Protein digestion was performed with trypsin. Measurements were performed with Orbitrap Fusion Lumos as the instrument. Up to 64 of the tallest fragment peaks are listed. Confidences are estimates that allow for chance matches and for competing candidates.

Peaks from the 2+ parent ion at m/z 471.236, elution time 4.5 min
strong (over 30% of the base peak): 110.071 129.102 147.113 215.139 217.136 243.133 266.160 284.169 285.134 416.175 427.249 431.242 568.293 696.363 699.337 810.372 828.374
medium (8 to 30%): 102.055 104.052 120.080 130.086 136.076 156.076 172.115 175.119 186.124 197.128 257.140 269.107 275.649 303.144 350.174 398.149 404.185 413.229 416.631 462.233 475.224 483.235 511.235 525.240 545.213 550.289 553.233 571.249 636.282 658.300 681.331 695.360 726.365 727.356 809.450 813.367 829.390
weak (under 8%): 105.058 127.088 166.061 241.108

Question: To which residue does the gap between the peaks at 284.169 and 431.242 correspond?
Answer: That is a gap of 147.073, so it matches phenylalanine (F) (residue mass 147.068).

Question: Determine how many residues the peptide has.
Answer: Number of residues: 7.

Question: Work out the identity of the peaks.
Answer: immonium E = 102.055 | immonium M = 104.052 | immonium H = 110.071 | immonium F = 120.080 | y1-H2O = 129.102 | y1-NH3 = 130.086 | y1 = 147.113 | a2 = 215.139 | b2 = 243.133 | int. HF-CO = 257.140 | y2-H2O = 266.160 | int. MH = 269.107 | y2 = 284.169 | int. HF = 285.134 | y5^2+ = 350.174 | int. EMH = 398.149 | y3-H2O = 413.229 | int. MHF = 416.175 | y3 = 431.242 | prec-H2O^2+ = 462.233 | a4 = 483.235 | b4 = 511.235 | int. EMHF = 545.213 | y4-H2O = 550.289 | int. MHFH = 553.233 | y4 = 568.293 | b5 = 658.300 | y5 = 699.337 | y6-H2O = 810.372 | y6 = 828.374

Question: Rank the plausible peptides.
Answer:
1. LEMHFHK (99%)